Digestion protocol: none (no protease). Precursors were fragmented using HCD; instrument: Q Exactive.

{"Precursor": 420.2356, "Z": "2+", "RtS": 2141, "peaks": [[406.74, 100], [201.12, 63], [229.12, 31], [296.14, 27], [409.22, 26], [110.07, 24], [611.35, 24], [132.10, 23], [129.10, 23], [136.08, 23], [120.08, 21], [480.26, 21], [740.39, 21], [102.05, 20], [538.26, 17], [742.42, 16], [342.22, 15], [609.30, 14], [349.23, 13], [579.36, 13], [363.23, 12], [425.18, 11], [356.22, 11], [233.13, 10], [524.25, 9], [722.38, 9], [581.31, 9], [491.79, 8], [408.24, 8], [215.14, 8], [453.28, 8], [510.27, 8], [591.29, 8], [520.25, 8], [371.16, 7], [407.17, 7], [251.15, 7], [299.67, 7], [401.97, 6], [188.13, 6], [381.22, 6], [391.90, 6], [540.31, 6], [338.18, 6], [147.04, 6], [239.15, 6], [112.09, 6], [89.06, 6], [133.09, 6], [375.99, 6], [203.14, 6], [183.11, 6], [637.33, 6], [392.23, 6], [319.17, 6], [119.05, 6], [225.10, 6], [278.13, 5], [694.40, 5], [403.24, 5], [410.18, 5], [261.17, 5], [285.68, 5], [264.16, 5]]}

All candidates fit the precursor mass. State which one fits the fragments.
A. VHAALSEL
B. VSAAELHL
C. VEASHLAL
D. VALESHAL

C
Matched b and y fragment ions: 2 for A, 2 for B, 10 for C and 5 for D.

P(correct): 0.99
Interpreted peaks: 201.12 is a2, 229.12 is b2, 296.14 is int ASH, 409.22 is int ASHL, 110.07 is imm. H, 611.35 is y6, 132.10 is y1, 740.39 is y7, 102.05 is imm. E, 425.18 is int EASH, 524.25 is b5, 722.38 is y7-H2O, 453.28 is y4, 540.31 is y5, 338.18 is int SHL, 203.14 is y2, 637.33 is b6, 319.17 is b6 2+, 278.13 is int ASH-H2O